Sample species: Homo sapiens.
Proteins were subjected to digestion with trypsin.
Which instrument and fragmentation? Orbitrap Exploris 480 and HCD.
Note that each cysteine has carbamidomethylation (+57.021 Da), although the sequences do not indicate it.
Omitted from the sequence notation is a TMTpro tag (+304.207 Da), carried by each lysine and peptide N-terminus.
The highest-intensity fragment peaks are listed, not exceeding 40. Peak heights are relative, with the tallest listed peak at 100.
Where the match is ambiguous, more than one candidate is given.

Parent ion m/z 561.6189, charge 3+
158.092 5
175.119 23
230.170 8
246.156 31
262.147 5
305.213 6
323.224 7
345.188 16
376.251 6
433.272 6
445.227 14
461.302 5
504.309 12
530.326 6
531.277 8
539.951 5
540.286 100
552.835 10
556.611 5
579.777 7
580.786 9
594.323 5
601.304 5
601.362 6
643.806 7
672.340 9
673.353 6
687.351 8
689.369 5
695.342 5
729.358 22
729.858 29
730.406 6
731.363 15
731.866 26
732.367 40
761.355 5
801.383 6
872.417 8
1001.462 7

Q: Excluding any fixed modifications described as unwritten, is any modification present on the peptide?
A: Yes. Modification(s): oxidation on M2.

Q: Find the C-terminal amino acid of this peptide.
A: Arginine, written R.

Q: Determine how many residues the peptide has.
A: 13 residues long.

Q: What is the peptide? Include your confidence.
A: AM[Oxidation]AAEAEASREAR
Reliability: high
Alternatives: n/a

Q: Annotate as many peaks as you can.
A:
158.092: y1-NH3
175.119: y1
246.156: y2
305.213: intact tag
345.188: y6(2+)
376.251: b1
445.227: y8(2+)
530.326: b3-CH4SO
540.286: prec-CH4SO(3+)
580.786: y11(2+)
594.323: b3
601.304: y5-NH3
601.362: b4-CH4SO
672.340: y6-NH3
689.369: y6
730.406: b5-CH4SO
801.383: y7-NH3
872.417: y8-NH3
1001.462: y9-NH3

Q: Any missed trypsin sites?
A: The missed-cleavage count is 1, with no cut after R10.

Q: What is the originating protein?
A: Stomatin (STOM, P27105), residues 206 to 218.